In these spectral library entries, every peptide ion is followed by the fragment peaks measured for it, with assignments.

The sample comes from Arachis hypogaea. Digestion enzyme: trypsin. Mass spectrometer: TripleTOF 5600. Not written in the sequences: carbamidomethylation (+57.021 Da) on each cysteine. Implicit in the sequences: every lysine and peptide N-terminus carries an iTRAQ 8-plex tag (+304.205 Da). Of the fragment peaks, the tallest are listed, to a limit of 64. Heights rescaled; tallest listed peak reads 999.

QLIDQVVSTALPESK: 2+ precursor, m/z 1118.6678
141.096(15)
143.102(22)
145.102(22)
201.183(42)
203.183(18)
219.187(38)
219.200(15)
305.215(13) tag ion
433.266(81) b(1)+
433.282(58)
451.307(20)
451.331(29)
518.359(18) a(2)+
528.253(13)
538.332(18)
538.362(23)
546.257(22)
546.359(43) b(2)+
659.422(24)
659.438(61) b(3)+
659.457(18)
763.473(22)
764.420(18)
764.451(134) y(4)+
764.494(33)
774.461(69) b(4)+
774.485(21)
774.518(22)
791.488(23)
796.428(16)
877.534(24) y(5)+
902.511(18) b(5)+
902.540(49)
903.532(14)
948.582(21) y(6)+
973.628(20)
1001.589(18) b(6)+
1001.602(42)
1001.645(20)
1002.627(18)
1049.627(20) y(7)+
1100.644(29) b(7)+
1100.691(42)
1101.678(18)
1109.646(20) prec-H2O++
1110.173(31)
1136.675(44)
1159.704(15)
1187.719(17)
1235.715(27) y(9)+
1252.721(15)
1270.729(34) b(9)-H2O+
1288.751(18) b(9)+
1334.790(17) y(10)+
1341.788(22) b(10)-H2O+
1359.740(15)
1359.797(27) b(10)+
1360.856(16)
1462.838(16) y(11)+
1472.848(27)
1472.871(29) b(11)+
1472.902(29)
1472.942(29)
2236.312(999) prec+
Confidence in the match: very high, 99%

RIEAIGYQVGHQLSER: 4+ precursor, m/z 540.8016
110.067(999)
136.070(951)
138.032(265)
145.095(218)
159.087(265)
160.082(459)
163.097(239)
167.086(266)
175.112(556)
201.175(442)
219.190(360)
255.084(240)
304.217(144)
305.203(264)
305.208(601)
323.215(265)
323.234(144)
330.164(205)
343.185(197)
376.245(412)
377.190(145)
392.243(149)
418.281(144)
419.241(150)
420.236(270)
430.283(150)
444.292(315) b(5)++
445.245(150)
451.311(796)
484.247(173)
489.289(173)
504.280(585) y(4)+
517.365(192)
523.313(263)
527.243(168)
548.354(240)
563.344(175)
604.381(158)
615.333(168)
632.343(639) y(5)+
661.346(143)
667.888(144) b(9)++
686.394(259)
689.388(167)
702.359(143)
702.394(144)
737.460(143)
769.407(192) y(6)+
769.454(173)
774.474(263) b(4)+
774.488(174)
826.415(267) y(7)+
826.465(144)
848.474(150)
859.555(167)
925.500(288) y(8)+
944.556(144)
944.577(410) b(6)+
1079.703(167)
1107.653(215) b(7)+
1123.680(246)
1235.697(465) b(8)+
1274.651(167)
2160.161(778)
Confidence in the match: very high, 99%

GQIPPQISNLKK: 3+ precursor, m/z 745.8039
110.066(187)
138.043(152)
139.085(152)
141.095(192)
143.098(231)
145.099(325)
149.113(134)
160.085(133)
163.090(153)
163.111(173)
201.181(636)
203.184(231)
205.189(288)
212.141(171)
219.189(592)
221.193(230)
223.195(210)
226.116(133)
305.211(283) tag ion
323.166(171)
323.223(133)
340.180(123)
361.231(115)
362.234(306) b(1)+
379.259(203)
404.284(154)
415.695(152)
436.251(140)
451.292(133)
451.324(328) y(1)+
452.310(119)
461.293(177)
462.296(499) a(2)+
490.279(788)
490.299(871) b(2)+
521.293(115)
523.291(119) internal-PPQIS
524.290(156)
548.368(120)
575.379(383) a(3)+
578.315(153)
583.250(191)
583.758(288)
603.359(784)
603.376(765) b(3)+
603.401(285)
665.436(119)
831.396(172)
893.568(195)
925.551(152) b(6)+
945.413(308)
966.108(254)
975.563(186)
1038.653(123)
1062.455(133)
1080.483(232)
1108.488(151)
1147.494(209)
1328.805(309)
1328.865(158)
1490.791(286)
1535.953(219) y(8)+
1633.026(687) y(9)+
2234.370(999)
Confidence in the match: very high, 98%

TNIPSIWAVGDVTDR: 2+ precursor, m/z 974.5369
136.073(254)
143.101(64)
145.100(69)
175.117(359) y(1)+
185.090(44)
201.181(101)
213.086(81)
219.192(67)
223.107(82)
242.113(49)
270.107(56)
273.119(51) y(2)-NH3+
287.134(92)
288.203(505)
292.129(43)
305.208(45)
362.230(55)
388.250(105)
391.196(53) y(3)+
398.169(126)
403.232(73)
406.260(109) b(1)+
419.253(241)
485.203(51)
490.268(357) y(4)+
502.295(120) b(2)-H2O+
504.341(65)
520.308(557) b(2)+
532.321(50)
532.341(154)
555.302(48)
605.391(263) a(3)+
616.348(88)
633.393(420) b(3)+
660.401(449)
662.312(57) y(6)+
759.465(308)
779.413(100)
832.417(66) y(8)+
842.507(108)
860.519(104)
860.549(44)
866.448(451)
867.431(65)
913.539(86) b(6)-NH3+
931.565(123)
965.493(92)
965.527(286) prec-H2O++
1000.581(303)
1018.505(73) y(9)+
1018.580(58)
1018.608(95)
1093.562(124)
1093.606(56)
1163.641(141)
1163.678(75)
1181.650(94)
1181.684(68)
1256.632(44)
1256.669(79)
1315.688(896) y(12)+
1316.729(100)
1343.681(100)
1948.057(999) prec+
Confidence in the match: very high, 99%